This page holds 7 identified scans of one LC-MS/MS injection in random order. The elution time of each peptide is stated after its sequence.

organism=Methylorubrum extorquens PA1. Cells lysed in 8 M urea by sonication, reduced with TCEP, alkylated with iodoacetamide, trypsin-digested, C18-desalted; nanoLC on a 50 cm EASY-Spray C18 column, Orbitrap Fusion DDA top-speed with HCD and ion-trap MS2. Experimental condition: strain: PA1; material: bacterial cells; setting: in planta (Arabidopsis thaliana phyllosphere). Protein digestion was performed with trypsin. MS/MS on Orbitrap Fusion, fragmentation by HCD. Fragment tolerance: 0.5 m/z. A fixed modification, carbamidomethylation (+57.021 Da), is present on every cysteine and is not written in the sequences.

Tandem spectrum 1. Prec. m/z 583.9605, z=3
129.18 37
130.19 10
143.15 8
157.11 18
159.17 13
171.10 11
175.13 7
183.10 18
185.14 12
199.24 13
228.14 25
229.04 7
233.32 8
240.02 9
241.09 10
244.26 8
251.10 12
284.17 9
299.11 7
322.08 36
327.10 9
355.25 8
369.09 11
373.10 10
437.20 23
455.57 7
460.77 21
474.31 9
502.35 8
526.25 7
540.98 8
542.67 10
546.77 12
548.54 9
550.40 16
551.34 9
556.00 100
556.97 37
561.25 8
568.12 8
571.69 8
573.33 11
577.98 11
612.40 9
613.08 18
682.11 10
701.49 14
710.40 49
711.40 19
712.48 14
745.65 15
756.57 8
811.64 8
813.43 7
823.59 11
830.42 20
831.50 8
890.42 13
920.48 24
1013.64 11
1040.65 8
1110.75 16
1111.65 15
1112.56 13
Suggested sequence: KMLEAQEPLCLDFR
Est. probability: 0.99
Fragment matches:
129.18 37 unknown
130.19 10 unknown
143.15 8 unknown
157.11 18 y_1-H2O
159.17 13 unknown
171.10 11 unknown
175.13 7 y_1
183.10 18 unknown
185.14 12 unknown
199.24 13 unknown
228.14 25 unknown
229.04 7 unknown
233.32 8 unknown
240.02 9 unknown
241.09 10 unknown
244.26 8 unknown
251.10 12 unknown
284.17 9 unknown
299.11 7 unknown
322.08 36 y_2
327.10 9 unknown
355.25 8 b_3-H2O
369.09 11 unknown
373.10 10 b_3
437.20 23 y_3
455.57 7 unknown
460.77 21 y_7²⁺
474.31 9 a_4
502.35 8 b_4
526.25 7 unknown
540.98 8 unknown
542.67 10 unknown
546.77 12 unknown
548.54 9 unknown
550.40 16 y_4
551.34 9 unknown
556.00 100 unknown
556.97 37 unknown
561.25 8 unknown
568.12 8 unknown
571.69 8 unknown
573.33 11 b_5
577.98 11 prec-H2O³⁺
612.40 9 unknown
613.08 18 unknown
682.11 10 unknown
701.49 14 b_6
710.40 49 y_5
711.40 19 y_5 isotope
712.48 14 unknown
745.65 15 unknown
756.57 8 unknown
811.64 8 y_13²⁺
813.43 7 b_7-NH3
823.59 11 y_6
830.42 20 b_7
831.50 8 b_7 isotope
890.42 13 unknown
920.48 24 y_7
1013.64 11 unknown
1040.65 8 b_9
1110.75 16 unknown
1111.65 15 unknown
1112.56 13 unknown
RT (min): 63.1

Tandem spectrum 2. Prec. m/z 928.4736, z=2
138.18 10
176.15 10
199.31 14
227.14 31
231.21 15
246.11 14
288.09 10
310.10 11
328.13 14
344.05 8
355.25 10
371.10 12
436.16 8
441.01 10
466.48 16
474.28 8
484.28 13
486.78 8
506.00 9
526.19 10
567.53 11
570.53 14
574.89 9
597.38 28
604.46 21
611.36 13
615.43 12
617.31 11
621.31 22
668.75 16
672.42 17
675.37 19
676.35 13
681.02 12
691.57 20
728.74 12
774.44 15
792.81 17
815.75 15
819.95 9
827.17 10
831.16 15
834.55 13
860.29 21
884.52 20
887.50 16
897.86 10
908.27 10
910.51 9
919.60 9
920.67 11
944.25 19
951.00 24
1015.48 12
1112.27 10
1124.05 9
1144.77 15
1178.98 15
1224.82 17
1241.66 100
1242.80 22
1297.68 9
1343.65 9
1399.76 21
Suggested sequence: ILTEGTPEQIVANEDAR
Est. probability: 0.99
Fragment matches:
138.18 10 unknown
176.15 10 unknown
199.31 14 a_2
227.14 31 b_2
231.21 15 unknown
246.11 14 y_2
288.09 10 unknown
310.10 11 unknown
328.13 14 unknown
344.05 8 unknown
355.25 10 unknown
371.10 12 unknown
436.16 8 unknown
441.01 10 unknown
466.48 16 unknown
474.28 8 unknown
484.28 13 unknown
486.78 8 unknown
506.00 9 unknown
526.19 10 unknown
567.53 11 unknown
570.53 14 unknown
574.89 9 unknown
597.38 28 b_6-H2O
604.46 21 y_5
611.36 13 unknown
615.43 12 b_6
617.31 11 unknown
621.31 22 unknown
668.75 16 unknown
672.42 17 unknown
675.37 19 y_6
676.35 13 unknown
681.02 12 unknown
691.57 20 unknown
728.74 12 unknown
774.44 15 y_7
792.81 17 unknown
815.75 15 unknown
819.95 9 unknown
827.17 10 unknown
831.16 15 unknown
834.55 13 unknown
860.29 21 unknown
884.52 20 unknown
887.50 16 y_8
897.86 10 unknown
908.27 10 unknown
910.51 9 unknown
919.60 9 prec-H2O²⁺
920.67 11 unknown
944.25 19 unknown
951.00 24 unknown
1015.48 12 y_9
1112.27 10 unknown
1124.05 9 unknown
1144.77 15 y_10
1178.98 15 unknown
1224.82 17 unknown
1241.66 100 y_11
1242.80 22 y_11 isotope
1297.68 9 unknown
1343.65 9 unknown
1399.76 21 y_13
RT (min): 57.7

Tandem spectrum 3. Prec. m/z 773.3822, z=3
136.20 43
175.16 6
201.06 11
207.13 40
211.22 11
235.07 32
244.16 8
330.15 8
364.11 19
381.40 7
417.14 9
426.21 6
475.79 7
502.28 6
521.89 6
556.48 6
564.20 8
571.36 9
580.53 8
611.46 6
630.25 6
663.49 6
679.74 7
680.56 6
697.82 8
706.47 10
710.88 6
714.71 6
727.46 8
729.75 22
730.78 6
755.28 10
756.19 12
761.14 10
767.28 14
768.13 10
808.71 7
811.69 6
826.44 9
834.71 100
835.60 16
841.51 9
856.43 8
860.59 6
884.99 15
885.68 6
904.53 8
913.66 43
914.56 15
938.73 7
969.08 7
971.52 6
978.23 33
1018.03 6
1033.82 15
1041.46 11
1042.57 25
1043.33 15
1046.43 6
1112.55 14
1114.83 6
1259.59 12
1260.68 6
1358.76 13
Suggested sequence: YAEEGTPLVVFAGKEYGTGSSR
Est. probability: 0.99
Fragment matches:
136.20 43 imm. Y
175.16 6 unknown
201.06 11 unknown
207.13 40 a_2
211.22 11 unknown
235.07 32 b_2
244.16 8 y_2-H2O
330.15 8 unknown
364.11 19 b_3
381.40 7 unknown
417.14 9 unknown
426.21 6 unknown
475.79 7 unknown
502.28 6 unknown
521.89 6 unknown
556.48 6 unknown
564.20 8 y_6
571.36 9 unknown
580.53 8 unknown
611.46 6 unknown
630.25 6 unknown
663.49 6 unknown
679.74 7 y_13²⁺
680.56 6 unknown
697.82 8 unknown
706.47 10 unknown
710.88 6 unknown
714.71 6 unknown
727.46 8 y_7
729.75 22 y_14²⁺
730.78 6 unknown
755.28 10 unknown
756.19 12 unknown
761.14 10 unknown
767.28 14 prec-H2O³⁺
768.13 10 unknown
808.71 7 unknown
811.69 6 unknown
826.44 9 unknown
834.71 100 y_16²⁺
835.60 16 unknown
841.51 9 unknown
856.43 8 y_8
860.59 6 unknown
884.99 15 y_17²⁺
885.68 6 unknown
904.53 8 y_18-H2O²⁺
913.66 43 y_18²⁺
914.56 15 unknown
938.73 7 unknown
969.08 7 y_19-H2O²⁺
971.52 6 unknown
978.23 33 y_19²⁺
1018.03 6 unknown
1033.82 15 unknown
1041.46 11 y_10
1042.57 25 y_20²⁺
1043.33 15 unknown
1046.43 6 unknown
1112.55 14 y_11
1114.83 6 unknown
1259.59 12 y_12
1260.68 6 y_12 isotope
1358.76 13 y_13
RT (min): 62.8

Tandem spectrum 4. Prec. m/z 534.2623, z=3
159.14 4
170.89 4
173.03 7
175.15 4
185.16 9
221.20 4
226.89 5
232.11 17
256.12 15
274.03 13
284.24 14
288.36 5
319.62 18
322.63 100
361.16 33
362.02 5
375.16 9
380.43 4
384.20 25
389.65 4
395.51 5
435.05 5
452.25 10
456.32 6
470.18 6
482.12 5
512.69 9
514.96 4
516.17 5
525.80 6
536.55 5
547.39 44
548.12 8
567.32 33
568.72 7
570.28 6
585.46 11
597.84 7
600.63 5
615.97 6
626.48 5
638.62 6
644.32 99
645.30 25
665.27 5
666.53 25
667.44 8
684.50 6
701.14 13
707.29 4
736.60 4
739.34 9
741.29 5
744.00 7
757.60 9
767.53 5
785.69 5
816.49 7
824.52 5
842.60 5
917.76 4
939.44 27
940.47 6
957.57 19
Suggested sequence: EALRDVTGDPWEGR
Est. probability: 0.99
Fragment matches:
159.14 4 imm. W
170.89 4 unknown
173.03 7 unknown
175.15 4 y_1
185.16 9 unknown
221.20 4 unknown
226.89 5 unknown
232.11 17 y_2
256.12 15 unknown
274.03 13 unknown
284.24 14 unknown
288.36 5 unknown
319.62 18 unknown
322.63 100 y_5²⁺
361.16 33 y_3
362.02 5 y_3 isotope
375.16 9 unknown
380.43 4 unknown
384.20 25 b_7-H2O²⁺
389.65 4 unknown
395.51 5 unknown
435.05 5 unknown
452.25 10 b_4-H2O
456.32 6 unknown
470.18 6 unknown
482.12 5 unknown
512.69 9 unknown
514.96 4 unknown
516.17 5 unknown
525.80 6 unknown
536.55 5 unknown
547.39 44 y_4
548.12 8 unknown
567.32 33 b_5-H2O
568.72 7 unknown
570.28 6 unknown
585.46 11 b_5
597.84 7 unknown
600.63 5 unknown
615.97 6 unknown
626.48 5 unknown
638.62 6 unknown
644.32 99 y_5
645.30 25 y_5 isotope
665.27 5 unknown
666.53 25 b_6-H2O
667.44 8 unknown
684.50 6 b_6
701.14 13 y_12²⁺
707.29 4 unknown
736.60 4 y_13²⁺
739.34 9 unknown
741.29 5 unknown
744.00 7 unknown
757.60 9 unknown
767.53 5 unknown
785.69 5 unknown
816.49 7 y_7
824.52 5 b_8-H2O
842.60 5 b_8
917.76 4 unknown
939.44 27 b_9-H2O
940.47 6 b_9-H2O isotope
957.57 19 b_9
RT (min): 48.3

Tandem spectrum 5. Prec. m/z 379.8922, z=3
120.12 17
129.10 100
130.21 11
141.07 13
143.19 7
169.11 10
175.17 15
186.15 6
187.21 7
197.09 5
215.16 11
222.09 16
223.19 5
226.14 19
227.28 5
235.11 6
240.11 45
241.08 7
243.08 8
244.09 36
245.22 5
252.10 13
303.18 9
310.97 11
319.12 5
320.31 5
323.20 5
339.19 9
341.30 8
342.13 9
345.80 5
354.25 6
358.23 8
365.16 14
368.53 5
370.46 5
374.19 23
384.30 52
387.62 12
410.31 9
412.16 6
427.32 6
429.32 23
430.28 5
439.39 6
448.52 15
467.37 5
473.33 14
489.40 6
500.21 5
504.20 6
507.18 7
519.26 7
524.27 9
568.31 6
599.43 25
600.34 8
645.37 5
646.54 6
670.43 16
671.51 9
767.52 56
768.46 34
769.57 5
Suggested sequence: IEKPAGIANPK
Est. probability: 0.99
Fragment matches:
120.12 17 unknown
129.10 100 y_1-H2O
130.21 11 unknown
141.07 13 unknown
143.19 7 unknown
169.11 10 unknown
175.17 15 unknown
186.15 6 b_3²⁺
187.21 7 unknown
197.09 5 unknown
215.16 11 a_2 or y_4²⁺
222.09 16 unknown
223.19 5 unknown
226.14 19 unknown
227.28 5 unknown
235.11 6 unknown
240.11 45 unknown
241.08 7 unknown
243.08 8 unknown
244.09 36 y_2
245.22 5 unknown
252.10 13 unknown
303.18 9 unknown
310.97 11 unknown
319.12 5 unknown
320.31 5 unknown
323.20 5 unknown
339.19 9 unknown
341.30 8 unknown
342.13 9 unknown
345.80 5 unknown
354.25 6 b_3-NH3
358.23 8 y_3
365.16 14 unknown
368.53 5 unknown
370.46 5 unknown
374.19 23 prec-H2O³⁺
384.30 52 y_8²⁺
387.62 12 unknown
410.31 9 unknown
412.16 6 unknown
427.32 6 unknown
429.32 23 y_4
430.28 5 y_4 isotope
439.39 6 unknown
448.52 15 y_9²⁺
467.37 5 unknown
473.33 14 unknown
489.40 6 unknown
500.21 5 unknown
504.20 6 unknown
507.18 7 unknown
519.26 7 unknown
524.27 9 unknown
568.31 6 unknown
599.43 25 y_6
600.34 8 y_6 isotope
645.37 5 unknown
646.54 6 unknown
670.43 16 y_7
671.51 9 y_7 isotope
767.52 56 y_8
768.46 34 y_8 isotope
769.57 5 unknown
RT (min): 19.5

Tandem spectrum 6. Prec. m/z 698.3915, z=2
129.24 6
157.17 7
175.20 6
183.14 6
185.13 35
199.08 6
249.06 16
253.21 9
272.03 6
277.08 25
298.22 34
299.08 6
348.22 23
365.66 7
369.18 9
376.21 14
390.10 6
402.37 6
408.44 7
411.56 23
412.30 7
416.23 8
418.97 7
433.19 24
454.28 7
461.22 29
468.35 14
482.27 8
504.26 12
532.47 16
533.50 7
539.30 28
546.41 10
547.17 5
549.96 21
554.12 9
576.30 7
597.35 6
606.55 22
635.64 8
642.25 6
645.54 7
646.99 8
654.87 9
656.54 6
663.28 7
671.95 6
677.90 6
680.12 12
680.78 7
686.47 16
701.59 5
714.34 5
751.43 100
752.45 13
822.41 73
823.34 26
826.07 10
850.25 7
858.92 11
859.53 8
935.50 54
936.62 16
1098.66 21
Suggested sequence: LALYLAPDHAVGR
Est. probability: 0.99
Fragment matches:
129.24 6 unknown
157.17 7 unknown
175.20 6 y_1
183.14 6 unknown
185.13 35 b_2
199.08 6 unknown
249.06 16 unknown
253.21 9 unknown
272.03 6 unknown
277.08 25 unknown
298.22 34 b_3
299.08 6 unknown
348.22 23 unknown
365.66 7 unknown
369.18 9 unknown
376.21 14 y_7²⁺
390.10 6 unknown
402.37 6 y_4
408.44 7 unknown
411.56 23 unknown
412.30 7 unknown
416.23 8 unknown
418.97 7 unknown
433.19 24 a_4
454.28 7 unknown
461.22 29 b_4
468.35 14 y_9²⁺
482.27 8 unknown
504.26 12 unknown
532.47 16 unknown
533.50 7 unknown
539.30 28 y_5
546.41 10 a_5
547.17 5 unknown
549.96 21 y_10²⁺
554.12 9 unknown
576.30 7 unknown
597.35 6 y_11-H2O²⁺
606.55 22 y_11²⁺
635.64 8 unknown
642.25 6 unknown
645.54 7 b_6
646.99 8 unknown
654.87 9 unknown
656.54 6 unknown
663.28 7 unknown
671.95 6 unknown
677.90 6 unknown
680.12 12 unknown
680.78 7 unknown
686.47 16 unknown
701.59 5 unknown
714.34 5 unknown
751.43 100 y_7
752.45 13 y_7 isotope
822.41 73 y_8
823.34 26 y_8 isotope
826.07 10 unknown
850.25 7 unknown
858.92 11 unknown
859.53 8 unknown
935.50 54 y_9
936.62 16 y_9 isotope
1098.66 21 y_10
RT (min): 53.3

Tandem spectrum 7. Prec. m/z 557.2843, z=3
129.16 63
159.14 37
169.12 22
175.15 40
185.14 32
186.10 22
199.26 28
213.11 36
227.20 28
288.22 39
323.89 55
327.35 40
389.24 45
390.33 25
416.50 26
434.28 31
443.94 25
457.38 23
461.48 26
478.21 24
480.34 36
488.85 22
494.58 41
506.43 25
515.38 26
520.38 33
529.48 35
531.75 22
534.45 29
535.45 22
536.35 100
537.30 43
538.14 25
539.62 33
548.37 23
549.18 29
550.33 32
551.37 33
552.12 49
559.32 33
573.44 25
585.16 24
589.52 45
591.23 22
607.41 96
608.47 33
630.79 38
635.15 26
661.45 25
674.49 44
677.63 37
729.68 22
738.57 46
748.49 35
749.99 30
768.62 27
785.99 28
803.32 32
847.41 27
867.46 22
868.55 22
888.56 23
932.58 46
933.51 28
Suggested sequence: SYRAPVEEMAFTLR
Est. probability: 0.99
Fragment matches:
129.16 63 unknown
159.14 37 unknown
169.12 22 unknown
175.15 40 y_1
185.14 32 unknown
186.10 22 unknown
199.26 28 unknown
213.11 36 unknown
227.20 28 unknown
288.22 39 y_2
323.89 55 unknown
327.35 40 unknown
389.24 45 y_3
390.33 25 unknown
416.50 26 unknown
434.28 31 y_7²⁺
443.94 25 unknown
457.38 23 unknown
461.48 26 unknown
478.21 24 b_4
480.34 36 unknown
488.85 22 unknown
494.58 41 unknown
506.43 25 unknown
515.38 26 unknown
520.38 33 unknown
529.48 35 unknown
531.75 22 unknown
534.45 29 unknown
535.45 22 unknown
536.35 100 y_4
537.30 43 y_4 isotope
538.14 25 unknown
539.62 33 unknown
548.37 23 y_9²⁺
549.18 29 unknown
550.33 32 unknown
551.37 33 prec-H2O³⁺
552.12 49 unknown
559.32 33 unknown
573.44 25 unknown
585.16 24 unknown
589.52 45 unknown
591.23 22 unknown
607.41 96 y_5
608.47 33 y_5 isotope
630.79 38 unknown
635.15 26 unknown
661.45 25 unknown
674.49 44 b_6
677.63 37 unknown
729.68 22 unknown
738.57 46 y_6
748.49 35 b_13²⁺
749.99 30 unknown
768.62 27 unknown
785.99 28 unknown
803.32 32 unknown
847.41 27 unknown
867.46 22 y_7
868.55 22 unknown
888.56 23 unknown
932.58 46 b_8
933.51 28 b_8 isotope
RT (min): 61.1